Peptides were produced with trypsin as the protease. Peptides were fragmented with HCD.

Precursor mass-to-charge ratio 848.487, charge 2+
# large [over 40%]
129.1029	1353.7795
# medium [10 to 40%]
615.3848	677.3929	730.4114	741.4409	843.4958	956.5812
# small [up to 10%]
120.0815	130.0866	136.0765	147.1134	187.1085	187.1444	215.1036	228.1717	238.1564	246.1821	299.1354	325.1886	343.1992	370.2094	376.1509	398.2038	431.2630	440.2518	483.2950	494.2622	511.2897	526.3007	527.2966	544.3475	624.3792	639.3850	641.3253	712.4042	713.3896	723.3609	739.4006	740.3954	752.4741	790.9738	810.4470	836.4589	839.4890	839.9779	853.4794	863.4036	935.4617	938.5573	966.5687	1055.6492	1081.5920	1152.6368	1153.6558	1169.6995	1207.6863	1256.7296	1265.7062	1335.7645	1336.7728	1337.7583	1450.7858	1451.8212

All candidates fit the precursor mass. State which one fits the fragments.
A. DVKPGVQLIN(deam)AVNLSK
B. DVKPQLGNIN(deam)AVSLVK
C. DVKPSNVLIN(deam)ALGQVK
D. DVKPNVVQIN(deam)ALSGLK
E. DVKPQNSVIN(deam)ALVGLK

Final answer: C, DVKPSNVLIN(deam)ALGQVK.

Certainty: 99%
Peak annotations:
- 129.1029: y1-H2O
- 130.0866: y1-NH3
- 147.1134: y1
- 187.1085: a2
- 215.1036: b2
- 228.1717: y2-H2O
- 246.1821: y2
- 299.1354: int. PSN
- 325.1886: b3-H2O
- 343.1992: b3
- 370.2094: int. ALGQ
- 398.2038: int. PSNV
- 431.2630: y4
- 440.2518: b4
- 511.2897: int. PSNVL
- 544.3475: y5
- 615.3848: y6
- 641.3253: b6
- 677.3929: y13^2
- 712.4042: a7
- 713.3896: y7-NH3
- 730.4114: y7
- 740.3954: b7
- 741.4409: y14^2
- 790.9738: y15^2
- 836.4589: b8-NH3
- 839.4890: p-H2O^2
- 839.9779: p-NH3^2
- 843.4958: y8
- 853.4794: b8
- 956.5812: y9
- 966.5687: b9
- 1055.6492: y10
- 1081.5920: b10
- 1152.6368: b11
- 1169.6995: y11
- 1256.7296: y12
- 1265.7062: b12
- 1335.7645: y13-H2O
- 1336.7728: y13-H2O isotope
- 1353.7795: y13
- 1450.7858: b14